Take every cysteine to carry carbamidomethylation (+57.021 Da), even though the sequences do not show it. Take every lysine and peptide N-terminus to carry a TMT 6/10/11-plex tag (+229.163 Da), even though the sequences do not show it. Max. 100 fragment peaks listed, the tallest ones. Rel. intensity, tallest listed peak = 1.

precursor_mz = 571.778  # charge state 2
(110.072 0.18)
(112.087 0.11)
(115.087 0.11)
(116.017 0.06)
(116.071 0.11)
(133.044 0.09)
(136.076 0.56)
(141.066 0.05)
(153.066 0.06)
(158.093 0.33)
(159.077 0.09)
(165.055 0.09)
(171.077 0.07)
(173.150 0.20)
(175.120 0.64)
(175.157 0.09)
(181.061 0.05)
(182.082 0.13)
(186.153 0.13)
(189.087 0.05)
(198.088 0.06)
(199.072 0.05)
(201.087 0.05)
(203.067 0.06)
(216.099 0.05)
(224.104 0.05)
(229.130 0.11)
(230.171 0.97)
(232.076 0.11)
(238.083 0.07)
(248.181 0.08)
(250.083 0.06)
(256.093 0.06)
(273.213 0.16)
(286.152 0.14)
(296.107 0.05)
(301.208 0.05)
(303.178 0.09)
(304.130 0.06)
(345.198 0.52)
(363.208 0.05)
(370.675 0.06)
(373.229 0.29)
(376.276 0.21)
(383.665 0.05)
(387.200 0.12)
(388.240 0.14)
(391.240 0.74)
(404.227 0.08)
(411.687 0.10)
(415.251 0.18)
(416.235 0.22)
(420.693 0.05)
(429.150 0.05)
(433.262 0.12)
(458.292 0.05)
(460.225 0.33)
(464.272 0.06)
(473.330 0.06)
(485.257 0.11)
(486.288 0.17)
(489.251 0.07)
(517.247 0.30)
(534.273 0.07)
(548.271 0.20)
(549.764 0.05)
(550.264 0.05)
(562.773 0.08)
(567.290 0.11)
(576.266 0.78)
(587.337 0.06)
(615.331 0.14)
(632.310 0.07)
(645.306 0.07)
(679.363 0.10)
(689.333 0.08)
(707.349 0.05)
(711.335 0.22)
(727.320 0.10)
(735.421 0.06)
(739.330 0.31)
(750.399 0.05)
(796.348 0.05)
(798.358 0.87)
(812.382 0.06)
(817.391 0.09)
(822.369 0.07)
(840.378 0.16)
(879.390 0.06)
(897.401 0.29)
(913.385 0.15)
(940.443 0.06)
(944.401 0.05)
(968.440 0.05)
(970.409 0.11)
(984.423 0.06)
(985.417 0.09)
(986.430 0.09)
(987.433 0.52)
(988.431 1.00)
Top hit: N[+0.9840]ACYTGAR
Confidence: 99%
Competing matches: none close
Modifications: deamidation on N1 | Calculated mass: 1141.5389 Da | Intensity explained: 47% | Organism: Mus musculus | Residues whose order the peaks leave open: none
Annotated peaks: 175.120: y1; 303.178: y3; 404.227: y4; 567.290: y5; 727.320: y6; 798.358: y7; 345.198: b1; 416.235: b2; 576.266: b3; 739.330: b4; 840.378: b5; 897.401: b6; 968.440: b7; 158.093: y1-NH3; 229.130: y2-NH3; 286.152: y3-NH3; 387.200: y4-NH3; 550.264: y5-NH3; 822.369: b5-H2O; 879.390: b6-H2O; 388.240: a2; 548.271: a3; 711.335: a4; 812.382: a5; 940.443: a7; 562.773: parent-H2O^2+; 112.087: imm(R-NH3); 133.044: imm(C(cam)); 136.076: imm(Y); 230.171: cleaved tag

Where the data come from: The sample was obtained from Mus musculus. Islet proteins digested, TMT labeled, sequential TiO2 enrichment of phosphopeptides and formerly sialylated N-linked glycopeptides; LC-MS/MS on Orbitrap Fusion Lumos and Q Exactive HF. The sample: strain: C57BL/6J; material: pancreatic islets.